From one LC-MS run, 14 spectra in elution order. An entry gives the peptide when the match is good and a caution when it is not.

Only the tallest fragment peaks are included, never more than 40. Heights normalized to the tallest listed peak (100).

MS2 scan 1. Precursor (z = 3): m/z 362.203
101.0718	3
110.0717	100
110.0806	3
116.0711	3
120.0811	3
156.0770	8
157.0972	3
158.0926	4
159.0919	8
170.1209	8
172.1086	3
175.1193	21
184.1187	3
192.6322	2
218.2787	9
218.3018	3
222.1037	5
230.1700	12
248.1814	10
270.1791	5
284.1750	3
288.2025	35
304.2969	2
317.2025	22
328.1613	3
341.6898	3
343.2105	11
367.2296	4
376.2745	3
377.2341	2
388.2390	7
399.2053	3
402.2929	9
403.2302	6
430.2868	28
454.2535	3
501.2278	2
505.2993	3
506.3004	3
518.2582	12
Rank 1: [+229.1629]-SLHDDLR
P(correct): 99%
Measured neutral mass: 1083.587 Da
Annotated peaks:
101.0718	3	n/a
110.0717	100	imm H
110.0806	3	n/a
116.0711	3	n/a
120.0811	3	n/a
156.0770	8	n/a
157.0972	3	n/a
158.0926	4	y1-NH3
159.0919	8	n/a
170.1209	8	n/a
172.1086	3	n/a
175.1193	21	y1
184.1187	3	n/a
192.6322	2	n/a
218.2787	9	n/a
218.3018	3	n/a
222.1037	5	n/a
230.1700	12	cleaved tag
248.1814	10	n/a
270.1791	5	n/a
284.1750	3	b3++
288.2025	35	y2
304.2969	2	n/a
317.2025	22	b1
328.1613	3	y5++
341.6898	3	b4++
343.2105	11	n/a
367.2296	4	n/a
376.2745	3	n/a
377.2341	2	n/a
388.2390	7	n/a
399.2053	3	b5++
402.2929	9	a2
403.2302	6	y3
430.2868	28	b2
454.2535	3	n/a
501.2278	2	y4-NH3
505.2993	3	n/a
506.3004	3	n/a
518.2582	12	y4

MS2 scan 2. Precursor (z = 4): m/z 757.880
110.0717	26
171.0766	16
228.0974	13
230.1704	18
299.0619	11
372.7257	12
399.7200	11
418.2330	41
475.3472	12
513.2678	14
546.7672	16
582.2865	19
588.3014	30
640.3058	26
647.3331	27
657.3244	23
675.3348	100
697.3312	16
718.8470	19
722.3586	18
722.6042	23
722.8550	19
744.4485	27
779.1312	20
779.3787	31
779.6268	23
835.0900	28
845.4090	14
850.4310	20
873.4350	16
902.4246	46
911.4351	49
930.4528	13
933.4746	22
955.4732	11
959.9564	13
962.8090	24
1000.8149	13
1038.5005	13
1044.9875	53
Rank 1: [+229.1629]-HQEETTHAPGQPLHC[+57.0215]STGSPGDVK[+229.1629]
P(correct): 90%
Measured neutral mass: 3027.491 Da
Annotated peaks:
110.0717	26	imm H
171.0766	16	n/a
228.0974	13	n/a
230.1704	18	cleaved tag
299.0619	11	n/a
372.7257	12	y5++
399.7200	11	n/a
418.2330	41	n/a
475.3472	12	y2
513.2678	14	n/a
546.7672	16	b7++
582.2865	19	b8++
588.3014	30	n/a
640.3058	26	n/a
647.3331	27	n/a
657.3244	23	n/a
675.3348	100	n/a
697.3312	16	n/a
718.8470	19	n/a
722.3586	18	n/a
722.6042	23	n/a
722.8550	19	n/a
744.4485	27	y5
779.1312	20	n/a
779.3787	31	n/a
779.6268	23	n/a
835.0900	28	n/a
845.4090	14	y22+++
850.4310	20	n/a
873.4350	16	n/a
902.4246	46	n/a
911.4351	49	n/a
930.4528	13	n/a
933.4746	22	y16++
955.4732	11	b6
959.9564	13	n/a
962.8090	24	n/a
1000.8149	13	n/a
1038.5005	13	n/a
1044.9875	53	n/a

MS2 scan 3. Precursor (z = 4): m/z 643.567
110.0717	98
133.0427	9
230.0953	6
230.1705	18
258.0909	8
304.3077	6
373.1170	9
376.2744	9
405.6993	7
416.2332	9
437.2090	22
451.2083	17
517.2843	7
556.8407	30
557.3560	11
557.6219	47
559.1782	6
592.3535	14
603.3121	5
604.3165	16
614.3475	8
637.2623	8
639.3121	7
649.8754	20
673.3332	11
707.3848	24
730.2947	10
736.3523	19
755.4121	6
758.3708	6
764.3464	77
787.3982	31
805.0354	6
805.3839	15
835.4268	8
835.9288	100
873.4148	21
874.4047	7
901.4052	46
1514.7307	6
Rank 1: [+229.1629]-GETSC[+57.0215]HPC[+57.0215]DADK[+229.1629]YSEK[+229.1629]
P(correct): 99%
Measured neutral mass: 2570.239 Da
Annotated peaks:
110.0717	98	imm H
133.0427	9	imm C(cam)
230.0953	6	int. PC[+57.0215]-CO
230.1705	18	cleaved tag
258.0909	8	int. PC[+57.0215]
304.3077	6	n/a
373.1170	9	int. PC[+57.0215]D
376.2744	9	y1
405.6993	7	n/a
416.2332	9	b2
437.2090	22	n/a
451.2083	17	b6++
517.2843	7	b3
556.8407	30	y5++
557.3560	11	n/a
557.6219	47	y10+++
559.1782	6	n/a
592.3535	14	y3
603.3121	5	y11+++
604.3165	16	b4
614.3475	8	y6++
637.2623	8	b9++
639.3121	7	p-NH3++++
649.8754	20	y7++
673.3332	11	n/a
707.3848	24	y8++
730.2947	10	b11++
736.3523	19	a5
755.4121	6	y4
758.3708	6	n/a
764.3464	77	b5
787.3982	31	y9++
805.0354	6	n/a
805.3839	15	n/a
835.4268	8	n/a
835.9288	100	y10++
873.4148	21	a6
874.4047	7	n/a
901.4052	46	b6
1514.7307	6	n/a

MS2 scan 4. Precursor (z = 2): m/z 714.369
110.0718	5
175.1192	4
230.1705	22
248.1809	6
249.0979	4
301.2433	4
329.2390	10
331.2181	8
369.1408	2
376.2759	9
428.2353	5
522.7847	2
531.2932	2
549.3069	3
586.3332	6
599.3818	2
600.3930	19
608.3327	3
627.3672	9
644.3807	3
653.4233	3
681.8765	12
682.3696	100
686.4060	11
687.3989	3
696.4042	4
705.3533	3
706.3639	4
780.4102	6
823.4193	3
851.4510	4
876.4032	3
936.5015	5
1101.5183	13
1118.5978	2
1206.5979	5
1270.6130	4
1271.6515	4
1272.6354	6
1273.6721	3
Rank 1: [+229.1629]-M[+15.9949]DLGEC[+57.0215]TK[+229.1629]
P(correct): 90%
Measured neutral mass: 1426.723 Da
Annotated peaks:
110.0718	5	n/a
175.1192	4	n/a
230.1705	22	cleaved tag
248.1809	6	n/a
249.0979	4	n/a
301.2433	4	n/a
329.2390	10	n/a
331.2181	8	n/a
369.1408	2	n/a
376.2759	9	y1
428.2353	5	b2-CH4SO
522.7847	2	n/a
531.2932	2	n/a
549.3069	3	n/a
586.3332	6	n/a
599.3818	2	n/a
600.3930	19	n/a
608.3327	3	n/a
627.3672	9	n/a
644.3807	3	n/a
653.4233	3	n/a
681.8765	12	n/a
682.3696	100	p-CH4SO++
686.4060	11	n/a
687.3989	3	n/a
696.4042	4	n/a
705.3533	3	p-H2O++
706.3639	4	n/a
780.4102	6	n/a
823.4193	3	y5
851.4510	4	n/a
876.4032	3	n/a
936.5015	5	y6
1101.5183	13	n/a
1118.5978	2	n/a
1206.5979	5	n/a
1270.6130	4	n/a
1271.6515	4	n/a
1272.6354	6	n/a
1273.6721	3	n/a

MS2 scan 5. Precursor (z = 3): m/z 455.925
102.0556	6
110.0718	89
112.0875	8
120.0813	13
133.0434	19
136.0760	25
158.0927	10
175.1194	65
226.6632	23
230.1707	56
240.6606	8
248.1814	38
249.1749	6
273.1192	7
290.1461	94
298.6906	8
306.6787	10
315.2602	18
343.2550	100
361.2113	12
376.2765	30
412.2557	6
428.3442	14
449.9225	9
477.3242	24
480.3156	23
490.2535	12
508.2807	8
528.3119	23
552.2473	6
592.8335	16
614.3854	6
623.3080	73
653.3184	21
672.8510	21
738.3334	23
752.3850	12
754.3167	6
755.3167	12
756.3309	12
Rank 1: [+229.1629]-MEYVHTK[+229.1629]
P(correct): 99%
Measured neutral mass: 1364.753 Da
Annotated peaks:
102.0556	6	imm E
110.0718	89	imm H
112.0875	8	n/a
120.0813	13	n/a
133.0434	19	n/a
136.0760	25	imm Y
158.0927	10	n/a
175.1194	65	n/a
226.6632	23	n/a
230.1707	56	cleaved tag
240.6606	8	n/a
248.1814	38	n/a
249.1749	6	n/a
273.1192	7	n/a
290.1461	94	n/a
298.6906	8	y3-H2O++
306.6787	10	n/a
315.2602	18	n/a
343.2550	100	n/a
361.2113	12	b1
376.2765	30	y1
412.2557	6	n/a
428.3442	14	n/a
449.9225	9	p-H2O+++
477.3242	24	y2
480.3156	23	n/a
490.2535	12	b2
508.2807	8	n/a
528.3119	23	n/a
552.2473	6	n/a
592.8335	16	n/a
614.3854	6	y3
623.3080	73	n/a
653.3184	21	b3
672.8510	21	n/a
738.3334	23	n/a
752.3850	12	b4
754.3167	6	n/a
755.3167	12	n/a
756.3309	12	n/a

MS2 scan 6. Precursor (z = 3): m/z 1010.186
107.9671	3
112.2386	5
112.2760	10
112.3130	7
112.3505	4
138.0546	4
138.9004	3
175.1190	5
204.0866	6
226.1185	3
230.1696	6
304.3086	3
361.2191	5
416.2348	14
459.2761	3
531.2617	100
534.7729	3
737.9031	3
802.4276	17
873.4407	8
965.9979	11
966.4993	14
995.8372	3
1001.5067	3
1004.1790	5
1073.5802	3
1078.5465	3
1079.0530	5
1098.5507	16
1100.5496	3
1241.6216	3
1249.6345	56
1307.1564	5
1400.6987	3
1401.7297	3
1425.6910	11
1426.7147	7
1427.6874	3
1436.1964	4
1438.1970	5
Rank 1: [+229.1629]-ADDPHFRPLPVEPTEPQPQSAEVSR
P(correct): 90%
Measured neutral mass: 3027.536 Da
Annotated peaks:
107.9671	3	n/a
112.2386	5	n/a
112.2760	10	n/a
112.3130	7	n/a
112.3505	4	n/a
138.0546	4	n/a
138.9004	3	n/a
175.1190	5	y1
204.0866	6	n/a
226.1185	3	int. PQ
230.1696	6	cleaved tag
304.3086	3	n/a
361.2191	5	y3
416.2348	14	b2
459.2761	3	n/a
531.2617	100	b3
534.7729	3	b7++
737.9031	3	b11++
802.4276	17	b12++
873.4407	8	y8
965.9979	11	b15++
966.4993	14	b15++ M+1
995.8372	3	n/a
1001.5067	3	y9
1004.1790	5	p-H2O+++
1073.5802	3	n/a
1078.5465	3	b17++
1079.0530	5	b17++ M+1
1098.5507	16	y10
1100.5496	3	n/a
1241.6216	3	n/a
1249.6345	56	y22++
1307.1564	5	y23++
1400.6987	3	n/a
1401.7297	3	n/a
1425.6910	11	y13
1426.7147	7	n/a
1427.6874	3	n/a
1436.1964	4	n/a
1438.1970	5	n/a

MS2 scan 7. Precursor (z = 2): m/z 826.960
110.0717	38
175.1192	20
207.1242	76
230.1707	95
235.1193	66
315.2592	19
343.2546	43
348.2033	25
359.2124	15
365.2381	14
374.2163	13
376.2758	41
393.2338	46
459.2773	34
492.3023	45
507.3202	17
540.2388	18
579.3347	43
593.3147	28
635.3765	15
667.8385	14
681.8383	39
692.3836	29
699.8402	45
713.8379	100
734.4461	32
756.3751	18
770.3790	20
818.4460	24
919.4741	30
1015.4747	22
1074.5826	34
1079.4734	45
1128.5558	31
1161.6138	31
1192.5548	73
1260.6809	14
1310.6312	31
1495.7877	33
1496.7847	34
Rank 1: [+229.1629]-YVSPQDVQMK[+229.1629]
P(correct): 99%
Measured neutral mass: 1651.905 Da
Annotated peaks:
110.0717	38	n/a
175.1192	20	n/a
207.1242	76	n/a
230.1707	95	cleaved tag
235.1193	66	n/a
315.2592	19	n/a
343.2546	43	n/a
348.2033	25	n/a
359.2124	15	n/a
365.2381	14	a1
374.2163	13	n/a
376.2758	41	y1
393.2338	46	b1
459.2773	34	n/a
492.3023	45	b2
507.3202	17	y2
540.2388	18	n/a
579.3347	43	b3
593.3147	28	n/a
635.3765	15	y3
667.8385	14	n/a
681.8383	39	n/a
692.3836	29	n/a
699.8402	45	n/a
713.8379	100	n/a
734.4461	32	y4
756.3751	18	n/a
770.3790	20	n/a
818.4460	24	p-NH3++
919.4741	30	b6
1015.4747	22	n/a
1074.5826	34	y7
1079.4734	45	n/a
1128.5558	31	n/a
1161.6138	31	y8
1192.5548	73	n/a
1260.6809	14	y9
1310.6312	31	n/a
1495.7877	33	n/a
1496.7847	34	n/a

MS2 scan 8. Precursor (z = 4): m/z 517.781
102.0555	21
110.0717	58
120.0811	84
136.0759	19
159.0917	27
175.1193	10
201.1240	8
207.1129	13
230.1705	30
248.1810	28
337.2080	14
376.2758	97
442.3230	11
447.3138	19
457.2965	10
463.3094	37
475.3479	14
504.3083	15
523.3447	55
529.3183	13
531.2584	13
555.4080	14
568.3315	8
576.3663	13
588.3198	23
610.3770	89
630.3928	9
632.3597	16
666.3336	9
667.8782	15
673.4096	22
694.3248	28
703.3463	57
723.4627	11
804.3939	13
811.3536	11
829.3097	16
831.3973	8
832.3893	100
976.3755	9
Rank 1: [+229.1629]-IVLHSLDLHANC[+57.0215]YQR
P(correct): 90%
Measured neutral mass: 2067.095 Da
Annotated peaks:
102.0555	21	n/a
110.0717	58	imm H
120.0811	84	n/a
136.0759	19	imm Y
159.0917	27	n/a
175.1193	10	y1
201.1240	8	n/a
207.1129	13	n/a
230.1705	30	cleaved tag
248.1810	28	n/a
337.2080	14	n/a
376.2758	97	n/a
442.3230	11	b2
447.3138	19	n/a
457.2965	10	n/a
463.3094	37	n/a
475.3479	14	n/a
504.3083	15	b7++
523.3447	55	n/a
529.3183	13	n/a
531.2584	13	n/a
555.4080	14	b3
568.3315	8	n/a
576.3663	13	n/a
588.3198	23	n/a
610.3770	89	n/a
630.3928	9	n/a
632.3597	16	n/a
666.3336	9	n/a
667.8782	15	n/a
673.4096	22	n/a
694.3248	28	n/a
703.3463	57	n/a
723.4627	11	n/a
804.3939	13	n/a
811.3536	11	y6
829.3097	16	n/a
831.3973	8	n/a
832.3893	100	n/a
976.3755	9	n/a

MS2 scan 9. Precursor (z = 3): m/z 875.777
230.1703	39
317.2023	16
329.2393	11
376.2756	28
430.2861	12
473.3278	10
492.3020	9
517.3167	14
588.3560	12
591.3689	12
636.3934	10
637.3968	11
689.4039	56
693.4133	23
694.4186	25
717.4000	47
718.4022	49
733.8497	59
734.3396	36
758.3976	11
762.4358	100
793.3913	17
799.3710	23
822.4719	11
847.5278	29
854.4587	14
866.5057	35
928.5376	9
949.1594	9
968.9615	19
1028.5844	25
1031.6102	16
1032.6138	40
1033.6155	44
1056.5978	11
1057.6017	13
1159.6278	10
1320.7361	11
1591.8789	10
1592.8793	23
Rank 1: [+229.1629]-GRGEEPGPPNMDMPLEPSEK[+229.1629]
P(correct): 90%
Measured neutral mass: 2624.309 Da
Annotated peaks:
230.1703	39	cleaved tag
317.2023	16	n/a
329.2393	11	n/a
376.2756	28	y1
430.2861	12	n/a
473.3278	10	n/a
492.3020	9	n/a
517.3167	14	n/a
588.3560	12	n/a
591.3689	12	n/a
636.3934	10	n/a
637.3968	11	n/a
689.4039	56	y4
693.4133	23	n/a
694.4186	25	n/a
717.4000	47	n/a
718.4022	49	n/a
733.8497	59	b12++
734.3396	36	n/a
758.3976	11	b5
762.4358	100	n/a
793.3913	17	n/a
799.3710	23	b13++
822.4719	11	n/a
847.5278	29	n/a
854.4587	14	n/a
866.5057	35	n/a
928.5376	9	n/a
949.1594	9	n/a
968.9615	19	b16++
1028.5844	25	y7
1031.6102	16	n/a
1032.6138	40	n/a
1033.6155	44	n/a
1056.5978	11	n/a
1057.6017	13	n/a
1159.6278	10	y8
1320.7361	11	n/a
1591.8789	10	n/a
1592.8793	23	n/a

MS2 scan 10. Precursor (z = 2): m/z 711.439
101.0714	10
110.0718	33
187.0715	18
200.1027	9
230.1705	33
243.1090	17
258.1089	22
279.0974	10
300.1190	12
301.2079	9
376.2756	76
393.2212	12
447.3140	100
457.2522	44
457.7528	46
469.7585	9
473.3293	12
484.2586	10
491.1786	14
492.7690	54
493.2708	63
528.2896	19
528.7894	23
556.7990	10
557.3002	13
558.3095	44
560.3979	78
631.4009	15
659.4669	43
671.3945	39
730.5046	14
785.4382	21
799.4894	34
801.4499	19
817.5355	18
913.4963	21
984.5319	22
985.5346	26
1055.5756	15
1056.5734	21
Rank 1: [+229.1629]-AILLLEHVER
P(correct): 55%
Close rivals: other, probability 45%
Measured neutral mass: 1420.863 Da
Annotated peaks:
101.0714	10	n/a
110.0718	33	imm H
187.0715	18	n/a
200.1027	9	n/a
230.1705	33	cleaved tag
243.1090	17	n/a
258.1089	22	n/a
279.0974	10	n/a
300.1190	12	n/a
301.2079	9	b1
376.2756	76	n/a
393.2212	12	n/a
447.3140	100	n/a
457.2522	44	n/a
457.7528	46	n/a
469.7585	9	n/a
473.3293	12	n/a
484.2586	10	n/a
491.1786	14	n/a
492.7690	54	n/a
493.2708	63	n/a
528.2896	19	n/a
528.7894	23	n/a
556.7990	10	n/a
557.3002	13	n/a
558.3095	44	n/a
560.3979	78	n/a
631.4009	15	n/a
659.4669	43	n/a
671.3945	39	n/a
730.5046	14	n/a
785.4382	21	n/a
799.4894	34	n/a
801.4499	19	n/a
817.5355	18	n/a
913.4963	21	n/a
984.5319	22	n/a
985.5346	26	n/a
1055.5756	15	n/a
1056.5734	21	n/a
Further peaks fit a co-eluting peptide: [+229.1629]-AEQINQAAGEASAVLAK[+229.1629], 3+, precursor 710.41. Ions: y1 376.2756, y2 447.3140, b3 558.3095, y3 560.3979, y4 659.4669, b4 671.3945, y5 730.5046, b5 785.4382, y6 817.5355, b6 913.4963, b7 984.5319, b8 1055.5756

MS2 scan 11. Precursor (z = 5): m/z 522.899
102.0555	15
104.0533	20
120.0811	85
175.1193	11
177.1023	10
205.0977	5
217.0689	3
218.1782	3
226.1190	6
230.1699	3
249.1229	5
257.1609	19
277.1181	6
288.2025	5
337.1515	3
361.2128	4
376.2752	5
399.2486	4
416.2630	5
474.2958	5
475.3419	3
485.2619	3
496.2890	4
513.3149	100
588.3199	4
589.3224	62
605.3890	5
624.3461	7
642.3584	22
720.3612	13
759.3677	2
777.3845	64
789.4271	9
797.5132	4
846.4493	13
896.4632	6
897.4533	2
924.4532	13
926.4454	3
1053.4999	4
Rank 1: [+229.1629]-GTEAAGATVVEAVPMSLPPQVK[+229.1629]
P(correct): 60%
Close rivals: other, probability 40%
Measured neutral mass: 2609.459 Da
Annotated peaks:
102.0555	15	imm E
104.0533	20	imm M
120.0811	85	n/a
175.1193	11	n/a
177.1023	10	n/a
205.0977	5	n/a
217.0689	3	n/a
218.1782	3	n/a
226.1190	6	n/a
230.1699	3	cleaved tag
249.1229	5	n/a
257.1609	19	n/a
277.1181	6	n/a
288.2025	5	n/a
337.1515	3	n/a
361.2128	4	n/a
376.2752	5	y1
399.2486	4	n/a
416.2630	5	n/a
474.2958	5	n/a
475.3419	3	y2
485.2619	3	n/a
496.2890	4	n/a
513.3149	100	n/a
588.3199	4	b4
589.3224	62	n/a
605.3890	5	n/a
624.3461	7	n/a
642.3584	22	n/a
720.3612	13	n/a
759.3677	2	n/a
777.3845	64	n/a
789.4271	9	n/a
797.5132	4	y5
846.4493	13	n/a
896.4632	6	n/a
897.4533	2	n/a
924.4532	13	n/a
926.4454	3	n/a
1053.4999	4	n/a

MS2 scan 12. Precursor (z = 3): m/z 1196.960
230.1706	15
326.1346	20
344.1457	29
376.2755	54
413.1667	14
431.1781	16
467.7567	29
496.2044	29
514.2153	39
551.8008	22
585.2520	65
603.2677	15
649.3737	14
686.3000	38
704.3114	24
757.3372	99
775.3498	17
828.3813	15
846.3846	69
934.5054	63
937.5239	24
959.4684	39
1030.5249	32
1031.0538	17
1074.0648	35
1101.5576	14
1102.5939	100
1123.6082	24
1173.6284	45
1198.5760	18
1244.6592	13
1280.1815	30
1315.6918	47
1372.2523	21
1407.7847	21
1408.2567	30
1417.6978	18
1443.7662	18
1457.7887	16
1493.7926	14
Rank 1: [+42.0106]-ATESTATAAIAAELVSADK[+229.1629]VEDAPAPSTSADK[+229.1629]
P(correct): 99%
Measured neutral mass: 3587.858 Da
Annotated peaks:
230.1706	15	cleaved tag
326.1346	20	b3-H2O
344.1457	29	b3
376.2755	54	y1
413.1667	14	b4-H2O
431.1781	16	b4
467.7567	29	y7++
496.2044	29	n/a
514.2153	39	b5-H2O
551.8008	22	y9++
585.2520	65	b6-H2O
603.2677	15	b6
649.3737	14	y4
686.3000	38	b7-H2O
704.3114	24	b7
757.3372	99	b8-H2O
775.3498	17	b8
828.3813	15	b9-H2O
846.3846	69	b9
934.5054	63	y7
937.5239	24	y14++
959.4684	39	b10
1030.5249	32	n/a
1031.0538	17	n/a
1074.0648	35	y17++
1101.5576	14	b12
1102.5939	100	y9
1123.6082	24	y18++
1173.6284	45	y10
1198.5760	18	n/a
1244.6592	13	y20++
1280.1815	30	y21++
1315.6918	47	y22++
1372.2523	21	y23++
1407.7847	21	n/a
1408.2567	30	n/a
1417.6978	18	y12
1443.7662	18	n/a
1457.7887	16	n/a
1493.7926	14	y26++

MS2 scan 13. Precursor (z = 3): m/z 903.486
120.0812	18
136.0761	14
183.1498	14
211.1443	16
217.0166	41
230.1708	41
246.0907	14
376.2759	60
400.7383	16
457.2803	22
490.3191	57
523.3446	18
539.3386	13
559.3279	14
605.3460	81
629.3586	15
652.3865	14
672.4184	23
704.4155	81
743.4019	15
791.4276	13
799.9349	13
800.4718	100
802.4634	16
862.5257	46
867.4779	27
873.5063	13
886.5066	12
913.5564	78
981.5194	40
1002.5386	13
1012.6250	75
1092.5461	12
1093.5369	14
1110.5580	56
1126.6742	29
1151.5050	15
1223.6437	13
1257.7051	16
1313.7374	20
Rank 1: [+229.1629]-LESLQLVNMNNIENYVDNK[+229.1629]
P(correct): 99%
Measured neutral mass: 2707.436 Da
Annotated peaks:
120.0812	18	n/a
136.0761	14	imm Y
183.1498	14	n/a
211.1443	16	n/a
217.0166	41	n/a
230.1708	41	cleaved tag
246.0907	14	int. NM
376.2759	60	y1
400.7383	16	n/a
457.2803	22	n/a
490.3191	57	y2
523.3446	18	n/a
539.3386	13	n/a
559.3279	14	b3
605.3460	81	y3
629.3586	15	n/a
652.3865	14	n/a
672.4184	23	b4
704.4155	81	y4
743.4019	15	n/a
791.4276	13	n/a
799.9349	13	n/a
800.4718	100	b5
802.4634	16	n/a
862.5257	46	n/a
867.4779	27	y5
873.5063	13	n/a
886.5066	12	n/a
913.5564	78	b6
981.5194	40	y6
1002.5386	13	n/a
1012.6250	75	b7
1092.5461	12	y7-H2O
1093.5369	14	y7-NH3
1110.5580	56	y7
1126.6742	29	b8
1151.5050	15	n/a
1223.6437	13	y8
1257.7051	16	b9
1313.7374	20	n/a

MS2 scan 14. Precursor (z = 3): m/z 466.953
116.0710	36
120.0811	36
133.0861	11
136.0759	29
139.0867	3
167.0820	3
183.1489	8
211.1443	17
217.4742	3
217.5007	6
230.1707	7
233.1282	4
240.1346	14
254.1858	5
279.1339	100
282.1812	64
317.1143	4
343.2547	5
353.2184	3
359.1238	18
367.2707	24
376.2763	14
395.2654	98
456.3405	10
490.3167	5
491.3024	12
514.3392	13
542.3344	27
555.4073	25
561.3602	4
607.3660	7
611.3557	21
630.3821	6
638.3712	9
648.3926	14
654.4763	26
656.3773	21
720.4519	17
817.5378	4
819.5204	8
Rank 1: [+229.1629]-FLASIFDK[+229.1629]
P(correct): 90%
Measured neutral mass: 1397.837 Da
Annotated peaks:
116.0710	36	n/a
120.0811	36	imm F
133.0861	11	n/a
136.0759	29	n/a
139.0867	3	n/a
167.0820	3	n/a
183.1489	8	n/a
211.1443	17	n/a
217.4742	3	n/a
217.5007	6	n/a
230.1707	7	cleaved tag
233.1282	4	n/a
240.1346	14	n/a
254.1858	5	n/a
279.1339	100	n/a
282.1812	64	n/a
317.1143	4	n/a
343.2547	5	n/a
353.2184	3	n/a
359.1238	18	n/a
367.2707	24	n/a
376.2763	14	y1
395.2654	98	n/a
456.3405	10	n/a
490.3167	5	n/a
491.3024	12	y2
514.3392	13	n/a
542.3344	27	n/a
555.4073	25	n/a
561.3602	4	b3
607.3660	7	n/a
611.3557	21	n/a
630.3821	6	b4-H2O
638.3712	9	y3
648.3926	14	b4
654.4763	26	n/a
656.3773	21	n/a
720.4519	17	n/a
817.5378	4	n/a
819.5204	8	n/a

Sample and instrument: Sample organism: Rattus norvegicus. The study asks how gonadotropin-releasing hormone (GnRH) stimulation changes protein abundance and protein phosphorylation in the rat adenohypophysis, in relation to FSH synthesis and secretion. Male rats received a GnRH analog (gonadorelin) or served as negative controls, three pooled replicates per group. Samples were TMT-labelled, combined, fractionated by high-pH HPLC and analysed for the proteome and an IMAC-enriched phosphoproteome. Peptides were generated by digestion with trypsin. Instrument: Q Exactive HF (fragmentation by HCD).